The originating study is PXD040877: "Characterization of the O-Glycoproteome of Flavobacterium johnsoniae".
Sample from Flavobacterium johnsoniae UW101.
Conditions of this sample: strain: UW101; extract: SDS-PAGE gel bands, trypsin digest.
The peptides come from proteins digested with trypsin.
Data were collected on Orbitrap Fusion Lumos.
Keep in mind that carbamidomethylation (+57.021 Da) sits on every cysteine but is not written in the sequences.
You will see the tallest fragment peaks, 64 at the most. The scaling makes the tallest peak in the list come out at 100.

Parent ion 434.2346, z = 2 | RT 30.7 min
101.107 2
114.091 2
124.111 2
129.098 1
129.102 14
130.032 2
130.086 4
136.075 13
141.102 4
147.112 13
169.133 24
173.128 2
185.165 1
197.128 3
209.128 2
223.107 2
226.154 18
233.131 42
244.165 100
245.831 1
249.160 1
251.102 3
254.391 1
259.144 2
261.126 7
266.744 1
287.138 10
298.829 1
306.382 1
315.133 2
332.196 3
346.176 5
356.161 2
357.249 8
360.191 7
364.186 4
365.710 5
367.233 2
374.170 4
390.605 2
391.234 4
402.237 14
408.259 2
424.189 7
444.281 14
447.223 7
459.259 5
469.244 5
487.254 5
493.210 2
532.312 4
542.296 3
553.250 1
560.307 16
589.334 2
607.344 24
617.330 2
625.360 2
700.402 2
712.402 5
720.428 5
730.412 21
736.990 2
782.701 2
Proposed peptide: M(ox)LYSLPK
How sure: secure, 99%
Formula: C40H66N8O11S; Monoisotopic mass: 866.4572 Da; Explained intensity: 70%; Bonds covered: 6 of 6; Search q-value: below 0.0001; Protein: Hypothetical lipoprotein (Fjoh_4930, A5FA36); Organism: Flavobacterium johnsoniae; Residues the ladder does not order: none
Fragment annotation: y2 = 244.165; a2 = 233.131; y5 = 607.344; y2-H2O = 226.154; b5-CH4SO = 560.307; prec-CH4SO^2 = 402.237; y4 = 444.281; y1-H2O = 129.102; imm Y = 136.075; y1 = 147.112; y3 = 357.249; b3 = 424.189; b2 = 261.126; b3-CH4SO = 360.191; b4-CH4SO = 447.223; y6 = 720.428; int. LYS-H2O = 346.176; int. LYS = 364.186; y1-NH3 = 130.086; b2-CH4SO = 197.128; int. YS = 251.102; imm K = 101.107; b4-H2O = 493.210; y5-H2O = 589.334; int. YS-CO = 223.107